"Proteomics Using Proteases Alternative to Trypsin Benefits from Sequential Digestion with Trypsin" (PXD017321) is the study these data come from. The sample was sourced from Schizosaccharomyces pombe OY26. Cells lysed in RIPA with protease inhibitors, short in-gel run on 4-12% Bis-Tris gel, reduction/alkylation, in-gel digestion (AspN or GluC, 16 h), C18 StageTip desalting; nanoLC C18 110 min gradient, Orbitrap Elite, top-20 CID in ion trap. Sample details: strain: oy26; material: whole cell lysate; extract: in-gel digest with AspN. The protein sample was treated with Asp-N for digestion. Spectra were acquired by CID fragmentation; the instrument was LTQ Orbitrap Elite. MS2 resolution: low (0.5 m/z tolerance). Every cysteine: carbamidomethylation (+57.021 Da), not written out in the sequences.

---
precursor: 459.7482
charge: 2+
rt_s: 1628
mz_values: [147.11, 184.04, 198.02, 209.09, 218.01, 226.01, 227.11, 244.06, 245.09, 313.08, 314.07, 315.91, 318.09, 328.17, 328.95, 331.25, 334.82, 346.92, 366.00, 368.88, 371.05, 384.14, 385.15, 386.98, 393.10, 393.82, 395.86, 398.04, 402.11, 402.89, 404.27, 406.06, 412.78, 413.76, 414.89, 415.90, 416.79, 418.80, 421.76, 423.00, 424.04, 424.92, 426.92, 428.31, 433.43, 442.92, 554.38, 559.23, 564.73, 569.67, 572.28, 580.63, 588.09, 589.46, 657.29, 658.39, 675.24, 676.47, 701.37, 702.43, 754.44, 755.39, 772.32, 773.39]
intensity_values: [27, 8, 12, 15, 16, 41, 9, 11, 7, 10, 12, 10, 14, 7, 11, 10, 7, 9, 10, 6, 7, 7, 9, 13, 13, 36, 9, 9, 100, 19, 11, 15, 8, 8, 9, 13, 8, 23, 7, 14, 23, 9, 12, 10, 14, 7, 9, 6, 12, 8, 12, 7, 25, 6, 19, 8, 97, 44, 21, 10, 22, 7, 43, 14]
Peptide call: DKSKIEAQ - 99%
Precursor mass error: +0.0 ppm; Cleavages seen: 6 of 7; Observed mass: 917.482 Da; Peptide ends: one end was not made by the enzyme; Order not shown by the fragments: K4-I5
Ion assignments: 147.11 -> y1, 218.01 -> y2, 346.92 -> y3, 588.09 -> y5, 675.24 -> y6, 402.11 -> y7(2+), 244.06 -> b2, 331.25 -> b3, 572.28 -> b5, 701.37 -> b6, 772.32 -> b7, 657.29 -> y6-H2O, 226.01 -> b2-H2O, 313.08 -> b3-H2O, 314.07 -> b3-NH3, 702.43 -> b6 isotope, 773.39 -> b7 isotope